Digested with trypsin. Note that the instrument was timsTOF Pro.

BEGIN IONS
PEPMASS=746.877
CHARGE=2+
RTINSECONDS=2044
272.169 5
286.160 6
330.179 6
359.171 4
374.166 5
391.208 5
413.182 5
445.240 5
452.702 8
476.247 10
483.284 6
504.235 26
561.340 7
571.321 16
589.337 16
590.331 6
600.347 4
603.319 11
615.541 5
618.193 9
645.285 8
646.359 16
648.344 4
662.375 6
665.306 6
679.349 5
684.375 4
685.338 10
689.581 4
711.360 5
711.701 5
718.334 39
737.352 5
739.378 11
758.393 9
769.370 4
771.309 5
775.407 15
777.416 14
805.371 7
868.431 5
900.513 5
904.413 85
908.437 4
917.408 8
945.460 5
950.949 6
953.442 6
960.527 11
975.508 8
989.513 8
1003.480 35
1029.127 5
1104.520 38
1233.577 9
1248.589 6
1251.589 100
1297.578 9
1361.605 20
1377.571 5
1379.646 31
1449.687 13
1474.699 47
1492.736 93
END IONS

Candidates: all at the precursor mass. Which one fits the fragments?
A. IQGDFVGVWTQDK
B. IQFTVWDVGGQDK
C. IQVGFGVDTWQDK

IQFTVWDVGGQDK, candidate B. The number of matched b and y ions is 2 for A, 11 for B and 2 for C.

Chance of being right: 99%
Fragment annotation:
int. QFTV	476.247
y_5	504.235
a_5	561.340
b_5-H2O	571.321
b_5	589.337
y_6	603.319
y_7	718.334
b_6-NH3	758.393
b_6	775.407
y_8	904.413
b_8	989.513
y_9	1003.480
y_10	1104.520
y_11-H2O	1233.577
y_11	1251.589
y_12	1379.646
prec	1492.736